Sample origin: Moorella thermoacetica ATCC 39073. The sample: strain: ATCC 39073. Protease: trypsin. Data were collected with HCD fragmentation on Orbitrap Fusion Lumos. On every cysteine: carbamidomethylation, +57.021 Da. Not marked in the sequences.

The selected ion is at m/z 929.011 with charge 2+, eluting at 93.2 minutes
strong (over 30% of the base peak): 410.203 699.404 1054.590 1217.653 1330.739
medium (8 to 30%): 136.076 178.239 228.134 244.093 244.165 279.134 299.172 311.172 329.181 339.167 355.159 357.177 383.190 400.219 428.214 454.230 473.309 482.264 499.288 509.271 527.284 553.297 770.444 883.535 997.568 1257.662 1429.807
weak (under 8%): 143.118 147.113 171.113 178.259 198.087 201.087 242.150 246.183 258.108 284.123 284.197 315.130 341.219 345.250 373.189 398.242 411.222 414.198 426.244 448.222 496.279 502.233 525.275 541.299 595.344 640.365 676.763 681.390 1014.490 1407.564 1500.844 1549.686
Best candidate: EGGLAVLYGNLAPEGAVVK
P(correct): 0.99
PTMs: none | Elemental formula: C84H137N21O26 | Calculated monoisotopic mass: 1856.0044 Da | Intensity explained: 78% | Bonds covered: 13 of 18 | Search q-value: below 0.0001 | Precursor neutral mass: 1856.007 Da | Order taken from the database: E1-G3, N10-L11, P13-E14, G15-A16
What each peak is: y1 (147.113); y2 (246.183); y3 (345.250); y5 (473.309); y7 (699.404); y8 (770.444); y10 (997.568); y10^2 (499.288); y11 (1054.590); y12 (1217.653); y13 (1330.739); y14 (1429.807); y15 (1500.844); b3 (244.093); b4 (357.177); b5 (428.214); b6 (527.284); b7 (640.365); y7-H2O (681.390); b4-H2O (339.167); b5-H2O (410.203); b6-H2O (509.271); a4 (329.181); a5 (400.219); GL-CO internal (143.118); GL internal (171.113); NL internal (228.134); GLA internal (242.150); EGA internal (258.108); PEG internal (284.123); LAV internal (284.197); NLA internal (299.172); GLAV internal (341.219); APEG internal (355.159); LAPE internal (411.222); LYGN internal (448.222); PEGAV internal (454.230); PEGAVV internal (553.297); immonium Y (136.076)